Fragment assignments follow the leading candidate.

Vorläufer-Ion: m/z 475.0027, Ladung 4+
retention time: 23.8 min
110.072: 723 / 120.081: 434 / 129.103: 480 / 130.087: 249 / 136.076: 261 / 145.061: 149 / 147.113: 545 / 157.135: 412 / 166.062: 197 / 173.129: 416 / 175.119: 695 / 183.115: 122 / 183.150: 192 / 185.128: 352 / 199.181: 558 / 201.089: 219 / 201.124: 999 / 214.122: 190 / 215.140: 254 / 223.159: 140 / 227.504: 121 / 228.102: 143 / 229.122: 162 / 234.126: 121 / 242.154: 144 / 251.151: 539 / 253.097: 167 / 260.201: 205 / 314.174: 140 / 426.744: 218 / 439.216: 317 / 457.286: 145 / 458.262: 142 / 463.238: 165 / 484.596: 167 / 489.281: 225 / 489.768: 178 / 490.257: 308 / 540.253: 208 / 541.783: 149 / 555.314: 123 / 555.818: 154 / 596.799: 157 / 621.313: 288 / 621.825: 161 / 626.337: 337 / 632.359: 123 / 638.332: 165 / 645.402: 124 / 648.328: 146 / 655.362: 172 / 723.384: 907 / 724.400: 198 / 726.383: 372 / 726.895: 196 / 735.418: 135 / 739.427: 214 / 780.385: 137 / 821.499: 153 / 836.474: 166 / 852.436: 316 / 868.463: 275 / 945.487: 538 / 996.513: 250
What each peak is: y1 +K (147.113) | y2 +L (260.201) | y8++ (426.744) | y11++ +HDH (621.313) | y13++ +PL (726.383) | y13+++ (484.596) | b2 +SG (145.061) | y1-H2O (129.103) | y1-NH3 (130.087) | y16-NH3++ (868.463) | b3-H2O (228.102) | immonium H (110.072)
Match: SGTSIPLHDHPGMHGILK
How sure: 90%
Elemental formula: C83H133N25O24S
Matched intensity: 22%
Bonds covered: 6 of 17
Residues whose order the peaks leave open: S1-G2, T3-I5, P6-L7, H8-H10, P11-I16

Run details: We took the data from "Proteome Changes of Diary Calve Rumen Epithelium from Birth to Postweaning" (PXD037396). Organism of origin: Bos taurus. Proteolytic enzyme: trypsin. Fragmentation was carried out by HCD, with Q Exactive HF as the instrument.